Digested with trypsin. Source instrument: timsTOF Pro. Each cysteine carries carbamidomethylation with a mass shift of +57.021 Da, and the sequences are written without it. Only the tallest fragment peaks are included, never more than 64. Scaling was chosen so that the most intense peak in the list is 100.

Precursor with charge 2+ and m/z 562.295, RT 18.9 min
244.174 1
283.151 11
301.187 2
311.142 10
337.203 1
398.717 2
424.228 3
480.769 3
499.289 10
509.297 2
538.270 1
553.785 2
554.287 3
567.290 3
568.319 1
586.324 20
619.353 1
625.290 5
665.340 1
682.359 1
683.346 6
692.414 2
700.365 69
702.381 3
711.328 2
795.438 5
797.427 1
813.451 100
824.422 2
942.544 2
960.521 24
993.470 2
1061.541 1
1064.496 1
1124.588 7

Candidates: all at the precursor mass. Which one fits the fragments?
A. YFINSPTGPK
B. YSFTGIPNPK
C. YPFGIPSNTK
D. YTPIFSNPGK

YFINSPTGPK, choice A. b and y ions matched: 11 for A, 2 for B, 2 for C and 3 for D.

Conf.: firm
Ions assigned:
* 283.151 = a2
* 301.187 = y3
* 311.142 = b2
* 398.717 = y8-17^2+
* 424.228 = b3
* 480.769 = y9^2+
* 499.289 = y5
* 538.270 = b4
* 553.785 = prec-17^2+
* 568.319 = y6-18
* 586.324 = y6
* 625.290 = b5
* 682.359 = y7-18
* 683.346 = y7-17
* 700.365 = y7
* 795.438 = y8-18
* 813.451 = y8
* 960.521 = y9